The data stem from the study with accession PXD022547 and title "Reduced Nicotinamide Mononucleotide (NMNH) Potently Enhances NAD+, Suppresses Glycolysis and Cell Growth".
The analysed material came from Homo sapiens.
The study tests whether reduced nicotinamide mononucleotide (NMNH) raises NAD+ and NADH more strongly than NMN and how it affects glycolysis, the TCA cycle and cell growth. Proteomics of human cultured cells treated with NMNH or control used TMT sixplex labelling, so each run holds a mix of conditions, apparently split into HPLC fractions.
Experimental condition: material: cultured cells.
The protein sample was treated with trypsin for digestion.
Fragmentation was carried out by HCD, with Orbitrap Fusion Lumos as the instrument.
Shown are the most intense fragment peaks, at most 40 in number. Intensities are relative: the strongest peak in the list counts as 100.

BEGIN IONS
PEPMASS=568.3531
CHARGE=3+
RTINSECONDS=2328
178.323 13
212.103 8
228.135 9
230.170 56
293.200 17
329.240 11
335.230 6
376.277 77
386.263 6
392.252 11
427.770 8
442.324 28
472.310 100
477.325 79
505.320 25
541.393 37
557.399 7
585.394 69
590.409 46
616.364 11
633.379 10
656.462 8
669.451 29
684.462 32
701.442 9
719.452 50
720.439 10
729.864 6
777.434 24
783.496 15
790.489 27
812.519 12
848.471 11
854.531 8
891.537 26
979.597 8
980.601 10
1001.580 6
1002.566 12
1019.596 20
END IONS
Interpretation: NK(tmt)LVQTAELTK(tmt) (prob. 99%)
Mods: a TMT 6/10/11-plex tag on K2 and a TMT 6/10/11-plex tag on K11; Molecular formula: C70[13C]8H137N17[15N]2O22; Matched intensity: 68%; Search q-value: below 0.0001; Protein's organism: Homo sapiens; Stretches of unproven order: N1-K2
Peak labels: 376.277 = y1 | 477.325 = y2 | 590.409 = y3 | 719.452 = y4 | 790.489 = y5 | 891.537 = y6 | 1019.596 = y7 | 472.310 = b2 | 585.394 = b3 | 293.200 = b3^2 | 684.462 = b4 | 812.519 = b5 | 701.442 = y4-H2O | 1001.580 = y7-H2O | 1002.566 = y7-NH3 | 557.399 = a3 | 228.135 = VQ internal | 230.170 = cleaved tag